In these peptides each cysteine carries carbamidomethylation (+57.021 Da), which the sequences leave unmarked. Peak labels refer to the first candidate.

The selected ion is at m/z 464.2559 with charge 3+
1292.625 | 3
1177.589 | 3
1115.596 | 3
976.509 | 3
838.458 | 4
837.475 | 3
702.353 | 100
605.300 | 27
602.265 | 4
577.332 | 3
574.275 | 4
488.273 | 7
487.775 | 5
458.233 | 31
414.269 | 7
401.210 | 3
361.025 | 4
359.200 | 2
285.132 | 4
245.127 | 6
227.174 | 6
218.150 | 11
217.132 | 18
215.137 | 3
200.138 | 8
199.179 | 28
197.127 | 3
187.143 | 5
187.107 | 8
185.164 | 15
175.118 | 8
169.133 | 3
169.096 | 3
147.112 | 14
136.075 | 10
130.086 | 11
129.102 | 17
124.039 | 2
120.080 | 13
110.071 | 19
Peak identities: 147.112 (y1), 218.150 (y2), 414.269 (y4), 577.332 (y5), 487.775 (y8++), 129.102 (y1-H2O), 130.086 (y1-NH3), 200.138 (y2-H2O), 185.164 (a2), 110.071 (imm H), 120.080 (imm F), 136.075 (imm Y)
Likeliest peptide: VIGM[Oxidation]HFIYPVAK
Reliability: 0.99
PTMs: oxidation on M4; Chemical formula: C67H103N15O15S; Precursor mass error: -1.4 ppm; Observed mass: 1389.746 Da; Residues the ladder does not order: V1-M4, H5-I7, P9-V10

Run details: enzyme=trypsin. Spectrometer: Q Exactive. The peak lists were processed by MaxQuant, which moves fragments of known charge to their 1+ m/z.